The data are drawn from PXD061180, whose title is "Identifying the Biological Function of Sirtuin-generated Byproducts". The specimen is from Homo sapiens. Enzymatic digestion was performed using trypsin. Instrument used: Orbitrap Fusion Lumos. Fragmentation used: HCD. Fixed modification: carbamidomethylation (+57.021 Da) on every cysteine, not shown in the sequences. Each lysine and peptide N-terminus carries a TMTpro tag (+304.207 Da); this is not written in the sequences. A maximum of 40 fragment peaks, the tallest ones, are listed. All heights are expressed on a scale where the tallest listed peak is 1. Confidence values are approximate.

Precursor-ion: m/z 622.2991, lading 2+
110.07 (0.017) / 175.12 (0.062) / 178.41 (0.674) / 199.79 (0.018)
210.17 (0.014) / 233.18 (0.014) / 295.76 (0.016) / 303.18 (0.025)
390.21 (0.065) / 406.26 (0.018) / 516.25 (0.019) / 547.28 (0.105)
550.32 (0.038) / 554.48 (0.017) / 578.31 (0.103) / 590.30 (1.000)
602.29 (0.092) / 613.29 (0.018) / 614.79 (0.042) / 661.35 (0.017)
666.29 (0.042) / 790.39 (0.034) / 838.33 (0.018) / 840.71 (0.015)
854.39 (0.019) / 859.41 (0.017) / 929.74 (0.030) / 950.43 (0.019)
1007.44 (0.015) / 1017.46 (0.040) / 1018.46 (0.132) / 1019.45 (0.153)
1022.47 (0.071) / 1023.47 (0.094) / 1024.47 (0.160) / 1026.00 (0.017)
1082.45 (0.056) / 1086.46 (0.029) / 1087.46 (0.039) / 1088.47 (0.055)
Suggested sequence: TGDM[+15.9949]ESQR
Reliability: 0.90
Monoisotopic mass: 1242.5835 Da
Mass error: +0.1 ppm
Bond coverage: 5 of 7
From protein: Tubulin-specific chaperone C (TBCC, Q15814)
Precursor neutral mass: 1242.584 Da
Marked peaks:
110.07 (0.017) ? / 175.12 (0.062) y1 / 178.41 (0.674) ? / 199.79 (0.018) ?
210.17 (0.014) ? / 233.18 (0.014) ? / 295.76 (0.016) ? / 303.18 (0.025) y2
390.21 (0.065) y3 / 406.26 (0.018) b1 / 516.25 (0.019) ? / 547.28 (0.105) ?
550.32 (0.038) a3 / 554.48 (0.017) ? / 578.31 (0.103) b3 / 590.30 (1.000) parent-CH4SO 2+
602.29 (0.092) y5-CH4SO / 613.29 (0.018) parent-H2O 2+ / 614.79 (0.042) ? / 661.35 (0.017) b4-CH4SO
666.29 (0.042) y5 / 790.39 (0.034) b5-CH4SO / 838.33 (0.018) y7 / 840.71 (0.015) ?
854.39 (0.019) b5 / 859.41 (0.017) ? / 929.74 (0.030) ? / 950.43 (0.019) ?
1007.44 (0.015) ? / 1017.46 (0.040) ? / 1018.46 (0.132) ? / 1019.45 (0.153) ?
1022.47 (0.071) ? / 1023.47 (0.094) ? / 1024.47 (0.160) ? / 1026.00 (0.017) ?
1082.45 (0.056) ? / 1086.46 (0.029) ? / 1087.46 (0.039) ? / 1088.47 (0.055) ?